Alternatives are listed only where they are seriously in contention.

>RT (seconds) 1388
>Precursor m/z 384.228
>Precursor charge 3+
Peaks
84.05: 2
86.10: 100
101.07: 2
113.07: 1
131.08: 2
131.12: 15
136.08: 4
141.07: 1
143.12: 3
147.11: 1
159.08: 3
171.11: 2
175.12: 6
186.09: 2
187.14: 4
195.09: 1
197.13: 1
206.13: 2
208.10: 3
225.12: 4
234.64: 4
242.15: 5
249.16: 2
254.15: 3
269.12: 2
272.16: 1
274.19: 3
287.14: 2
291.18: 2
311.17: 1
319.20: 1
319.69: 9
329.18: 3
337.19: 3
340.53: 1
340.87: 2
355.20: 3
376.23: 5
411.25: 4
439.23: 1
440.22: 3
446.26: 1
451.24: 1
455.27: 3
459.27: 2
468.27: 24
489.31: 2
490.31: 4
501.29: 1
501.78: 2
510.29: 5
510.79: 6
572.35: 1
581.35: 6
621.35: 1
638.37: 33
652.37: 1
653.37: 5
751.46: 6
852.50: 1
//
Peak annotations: 175.12 = y_1 +R; 274.19 = y_2 +V; 411.25 = y_3 +H; 206.13 = y_3++; 468.27 = y_4 +G; 234.64 = y_4++; 581.35 = y_5 +I; 291.18 = y_5++; 638.37 = y_6 +G; 319.69 = y_6++; 751.46 = y_7 +I; 376.23 = y_7++; 852.50 = y_8 +T; 455.27 = y_9++ +G; 242.15 = b_2 +LQ; 451.24 = y_4-NH3; 621.35 = y_6-NH3; 446.26 = y_9-H2O++; 510.29 = y_10-H2O++; 510.79 = y_10-NH3++; 225.12 = b_2-NH3; 131.08 = GT-CO internal; 141.07 = GT-H2O internal; 143.12 = IG-CO internal; 159.08 = GT internal; 171.11 = IG internal; 186.09 = QG internal; 195.09 = GH internal; 254.15 = GTI-H2O internal; 269.12 = QGT-H2O internal; 272.16 = GTI internal; 287.14 = QGT internal; 329.18 = GTIG internal; 84.05 = imm. Q-NH3; 86.10 = imm. L/I; 101.07 = imm. Q
Suggested sequence: LQGTIGIGHVR
Chance of being right: 99%
Lower-ranked matches: none in contention
Modified residues: none; Elemental formula: C50H87N17O14; Calculated mass: 1149.6618 Da; Bonds covered: 9 of 10; Taxon: Photorhabdus laumondii; Observed mass: 1149.662 Da; Stretches of unproven order: L1-Q2

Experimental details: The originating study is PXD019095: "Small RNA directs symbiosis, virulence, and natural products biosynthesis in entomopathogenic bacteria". The sample was taken from Photorhabdus laumondii. Cell pellets lysed in deoxycholate buffer, reduced with TCEP, alkylated with chloroacetamide, trypsin digested, desalted on C18 spin columns; nanoLC C18 30 min gradient on Q Exactive Plus, label-free quantification. Digestion: trypsin.